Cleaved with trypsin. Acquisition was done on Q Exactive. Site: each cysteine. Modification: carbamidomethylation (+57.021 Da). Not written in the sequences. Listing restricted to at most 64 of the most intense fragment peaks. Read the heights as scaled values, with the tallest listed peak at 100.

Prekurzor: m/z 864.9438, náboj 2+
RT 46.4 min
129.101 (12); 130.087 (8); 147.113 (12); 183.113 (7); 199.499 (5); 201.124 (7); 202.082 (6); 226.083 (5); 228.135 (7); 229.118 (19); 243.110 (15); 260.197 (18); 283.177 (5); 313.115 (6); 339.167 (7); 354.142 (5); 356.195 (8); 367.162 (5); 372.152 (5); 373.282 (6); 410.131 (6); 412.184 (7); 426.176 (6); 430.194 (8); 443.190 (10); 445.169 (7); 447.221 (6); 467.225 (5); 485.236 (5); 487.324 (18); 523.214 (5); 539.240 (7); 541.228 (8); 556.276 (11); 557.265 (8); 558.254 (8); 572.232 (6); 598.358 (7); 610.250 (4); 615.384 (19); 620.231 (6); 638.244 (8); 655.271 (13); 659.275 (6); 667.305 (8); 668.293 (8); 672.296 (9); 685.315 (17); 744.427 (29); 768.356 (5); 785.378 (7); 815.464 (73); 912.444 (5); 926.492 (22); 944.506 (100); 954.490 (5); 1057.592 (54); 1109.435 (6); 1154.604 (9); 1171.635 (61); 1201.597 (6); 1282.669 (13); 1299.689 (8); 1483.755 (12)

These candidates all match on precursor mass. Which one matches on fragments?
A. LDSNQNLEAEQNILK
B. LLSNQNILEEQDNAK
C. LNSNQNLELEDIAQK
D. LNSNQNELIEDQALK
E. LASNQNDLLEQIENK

LDSNQNLEAEQNILK (A).

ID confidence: very high
Fragment assignments: y1-H2O at 129.10, y1-NH3 at 130.09, y1 at 147.11, a2 at 201.12, int. SN at 202.08, int. NL at 228.14, b2 at 229.12, int. NQ at 243.11, y2 at 260.20, int. EQN-H2O at 354.14, int. QNL at 356.20, int. EQN at 372.15, y3 at 373.28, b4-H2O at 412.18, b4 at 430.19, int. AEQN at 443.19, int. DSNQ at 445.17, int. QNLE at 485.24, y4 at 487.32, b5-NH3 at 541.23, b5 at 558.25, y5-NH3 at 598.36, y5 at 615.38, b6-NH3 at 655.27, b6 at 672.30, y6 at 744.43, b7-NH3 at 768.36, b7 at 785.38, y7 at 815.46, y8-H2O at 926.49, y8 at 944.51, y9 at 1057.59, y10-NH3 at 1154.60, y10 at 1171.64, y11-NH3 at 1282.67, y11 at 1299.69